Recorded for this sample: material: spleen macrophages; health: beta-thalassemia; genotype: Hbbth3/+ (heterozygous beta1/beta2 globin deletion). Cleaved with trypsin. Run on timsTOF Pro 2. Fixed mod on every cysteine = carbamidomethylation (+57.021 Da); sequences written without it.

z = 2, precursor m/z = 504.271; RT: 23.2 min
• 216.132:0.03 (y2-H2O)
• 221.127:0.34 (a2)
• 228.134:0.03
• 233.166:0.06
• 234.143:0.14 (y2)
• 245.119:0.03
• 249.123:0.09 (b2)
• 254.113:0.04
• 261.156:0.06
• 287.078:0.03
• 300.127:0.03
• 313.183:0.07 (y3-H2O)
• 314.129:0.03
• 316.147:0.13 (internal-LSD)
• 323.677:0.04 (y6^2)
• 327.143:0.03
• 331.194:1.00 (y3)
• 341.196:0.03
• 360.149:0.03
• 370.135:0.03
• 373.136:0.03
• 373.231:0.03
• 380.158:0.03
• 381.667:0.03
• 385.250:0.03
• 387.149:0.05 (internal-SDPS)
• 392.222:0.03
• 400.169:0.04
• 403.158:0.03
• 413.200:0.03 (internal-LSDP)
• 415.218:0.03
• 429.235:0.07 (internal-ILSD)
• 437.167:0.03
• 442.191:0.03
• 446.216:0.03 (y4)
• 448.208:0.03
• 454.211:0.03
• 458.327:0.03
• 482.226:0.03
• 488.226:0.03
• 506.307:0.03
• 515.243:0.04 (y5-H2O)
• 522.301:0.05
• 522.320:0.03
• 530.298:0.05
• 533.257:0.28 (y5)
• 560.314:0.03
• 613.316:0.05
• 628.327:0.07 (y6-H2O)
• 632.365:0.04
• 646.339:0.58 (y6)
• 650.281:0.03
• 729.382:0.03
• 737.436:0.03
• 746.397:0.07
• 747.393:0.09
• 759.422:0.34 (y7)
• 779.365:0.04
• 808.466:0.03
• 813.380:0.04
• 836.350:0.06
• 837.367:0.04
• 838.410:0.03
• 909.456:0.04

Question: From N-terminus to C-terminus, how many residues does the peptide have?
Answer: Length: 9 residues.

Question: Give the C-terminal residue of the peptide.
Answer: K (lysine).

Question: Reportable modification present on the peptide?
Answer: Nope.

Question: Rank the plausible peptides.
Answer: TFILSDPSK 99%

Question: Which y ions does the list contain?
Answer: y2, y3, y4, y5, y6 and y7.

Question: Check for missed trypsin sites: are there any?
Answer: None.

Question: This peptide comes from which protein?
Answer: Chitinase-like protein 3 (Chil3, O35744), residues 270 to 278; number of other genes with the same peptide: 1.

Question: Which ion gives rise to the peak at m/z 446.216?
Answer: The annotation at m/z 446.216 is y4, which stands for the last 4 residues (DPSK), charge 1+.